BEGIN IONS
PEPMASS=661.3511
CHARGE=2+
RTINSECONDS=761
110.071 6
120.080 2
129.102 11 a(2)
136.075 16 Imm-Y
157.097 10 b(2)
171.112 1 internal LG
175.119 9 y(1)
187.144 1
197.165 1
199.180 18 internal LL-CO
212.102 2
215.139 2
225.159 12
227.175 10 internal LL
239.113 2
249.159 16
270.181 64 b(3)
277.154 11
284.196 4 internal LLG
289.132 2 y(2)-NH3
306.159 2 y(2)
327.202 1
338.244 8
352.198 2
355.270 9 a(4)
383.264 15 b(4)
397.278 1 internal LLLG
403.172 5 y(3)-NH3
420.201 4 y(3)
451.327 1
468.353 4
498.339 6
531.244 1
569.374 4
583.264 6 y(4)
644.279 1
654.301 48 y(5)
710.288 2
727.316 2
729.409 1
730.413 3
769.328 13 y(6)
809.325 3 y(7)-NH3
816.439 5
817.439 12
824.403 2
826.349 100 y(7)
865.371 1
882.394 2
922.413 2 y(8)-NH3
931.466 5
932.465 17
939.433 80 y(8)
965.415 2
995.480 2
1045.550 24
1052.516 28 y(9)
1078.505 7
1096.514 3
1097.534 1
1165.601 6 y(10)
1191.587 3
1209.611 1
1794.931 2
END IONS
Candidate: GVLLLGDAYNMR
Confidence: almost certain
Modifications: none; Mass error: +1.2 ppm; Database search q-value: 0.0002; Residues whose order the peaks leave open: G1-V2

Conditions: The digestion used trypsin. Analysis was carried out on Orbitrap Fusion Lumos.